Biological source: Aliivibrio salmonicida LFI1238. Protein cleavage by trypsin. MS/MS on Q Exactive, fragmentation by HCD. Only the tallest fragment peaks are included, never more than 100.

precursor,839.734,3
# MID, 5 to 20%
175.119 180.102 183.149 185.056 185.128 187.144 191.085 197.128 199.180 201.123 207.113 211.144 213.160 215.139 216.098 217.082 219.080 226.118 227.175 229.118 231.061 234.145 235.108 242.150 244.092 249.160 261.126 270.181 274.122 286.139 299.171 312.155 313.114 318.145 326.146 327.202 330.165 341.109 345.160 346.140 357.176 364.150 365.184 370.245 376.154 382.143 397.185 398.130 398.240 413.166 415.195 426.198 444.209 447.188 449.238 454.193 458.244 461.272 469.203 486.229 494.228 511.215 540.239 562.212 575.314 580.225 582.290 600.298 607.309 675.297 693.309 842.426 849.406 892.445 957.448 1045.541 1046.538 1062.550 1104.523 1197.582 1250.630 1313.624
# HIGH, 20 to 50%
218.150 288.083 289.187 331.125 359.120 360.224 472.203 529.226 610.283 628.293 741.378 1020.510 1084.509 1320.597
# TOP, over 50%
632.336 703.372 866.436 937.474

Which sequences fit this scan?
  N[+0.9840]DGALGVITDFTDIM[+15.9949]AYAGNTAAAK, probability 0.99

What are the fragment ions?
m/z 218.150: y2
m/z 289.187: y3
m/z 360.224: y4
m/z 461.272: y5
m/z 575.314: y6
m/z 632.336: y7
m/z 703.372: y8
m/z 866.436: y9
m/z 937.474: y10
m/z 1084.509: y11
m/z 1197.582: y12
m/z 231.061: b2
m/z 288.083: b3
m/z 359.120: b4
m/z 472.203: b5
m/z 529.226: b6
m/z 628.293: b7
m/z 741.378: b8
m/z 842.426: b9
m/z 957.448: b10
m/z 1104.523: b11
m/z 1320.597: b13
m/z 201.123: y2-NH3
m/z 849.406: y9-NH3
m/z 1020.510: y11-CH4SO
m/z 341.109: b4-H2O
m/z 454.193: b5-H2O
m/z 511.215: b6-H2O
m/z 610.283: b7-H2O
m/z 331.125: a4
m/z 444.209: a5
m/z 600.298: a7
m/z 185.128: int. AL
m/z 187.144: int. IT-CO
m/z 191.085: int. M[+15.9949]A-CO
m/z 197.128: int. IT-H2O
m/z 207.113: int. AY-CO
m/z 213.160: int. VI
m/z 215.139: int. IT
m/z 216.098: int. NT
m/z 217.082: int. TD
m/z 219.080: int. M[+15.9949]A
m/z 229.118: int. DI
m/z 235.108: int. AY
m/z 242.150: int. GAL
m/z 244.092: int. DGA
m/z 261.126: int. IM[+15.9949]
m/z 270.181: int. LGV
m/z 299.171: int. GALG
m/z 312.155: int. ITD-H2O
m/z 330.165: int. ITD
m/z 346.140: int. TDF-H2O
m/z 357.176: int. DGAL
m/z 364.150: int. TDF
m/z 376.154: int. DIM[+15.9949]
m/z 382.143: int. M[+15.9949]AY
m/z 447.188: int. DIM[+15.9949]A